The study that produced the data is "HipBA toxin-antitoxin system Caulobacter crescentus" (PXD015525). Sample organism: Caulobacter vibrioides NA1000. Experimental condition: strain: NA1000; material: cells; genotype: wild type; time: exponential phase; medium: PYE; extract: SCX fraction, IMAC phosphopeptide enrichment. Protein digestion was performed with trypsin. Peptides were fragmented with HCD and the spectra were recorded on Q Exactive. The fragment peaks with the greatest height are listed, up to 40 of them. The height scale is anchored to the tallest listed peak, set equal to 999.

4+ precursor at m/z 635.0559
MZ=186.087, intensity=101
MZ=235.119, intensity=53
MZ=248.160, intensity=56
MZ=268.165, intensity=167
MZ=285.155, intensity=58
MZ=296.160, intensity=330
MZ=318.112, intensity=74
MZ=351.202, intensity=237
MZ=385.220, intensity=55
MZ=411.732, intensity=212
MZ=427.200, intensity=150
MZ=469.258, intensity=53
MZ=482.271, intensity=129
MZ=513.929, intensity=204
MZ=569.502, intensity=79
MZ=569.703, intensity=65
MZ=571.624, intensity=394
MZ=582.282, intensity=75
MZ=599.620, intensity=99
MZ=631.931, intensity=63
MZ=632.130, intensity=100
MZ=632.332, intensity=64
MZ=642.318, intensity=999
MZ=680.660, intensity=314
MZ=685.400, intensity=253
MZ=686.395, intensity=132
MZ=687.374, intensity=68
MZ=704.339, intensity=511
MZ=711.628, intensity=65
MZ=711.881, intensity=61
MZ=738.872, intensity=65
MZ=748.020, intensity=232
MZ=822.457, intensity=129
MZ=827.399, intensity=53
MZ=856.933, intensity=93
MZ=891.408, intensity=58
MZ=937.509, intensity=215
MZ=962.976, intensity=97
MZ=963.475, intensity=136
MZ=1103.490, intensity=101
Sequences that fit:
* [Gln->pyro-Glu]-QAIMADPDWRGGAYAEHGVRPEK, 0.90
PTMs: cyclisation to pyroglutamate on the N-terminus
Elemental formula: C111H165N33O34S
Calculated mass: 2536.1917 Da
Precursor mass error: +1.1 ppm
Matched intensity: 68%
Cleavages seen: 7 of 22
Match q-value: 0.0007
Taxon: Caulobacter vibrioides
Observed mass: 2536.194 Da
Peak identities:
* 186.087 = int. GGA
* 268.165 = a3
* 296.160 = b3
* 318.112 = int. MAD
* 411.732 = y7^2
* 427.200 = b4
* 482.271 = int. VRPE
* 571.624 = y15^3
* 642.318 = y17^3
* 680.660 = y18^3
* 685.400 = y6
* 704.339 = y19^3
* 748.020 = y20^3
* 822.457 = y7
* 856.933 = y15^2
* 962.976 = y17^2
* 963.475 = y17^2 13C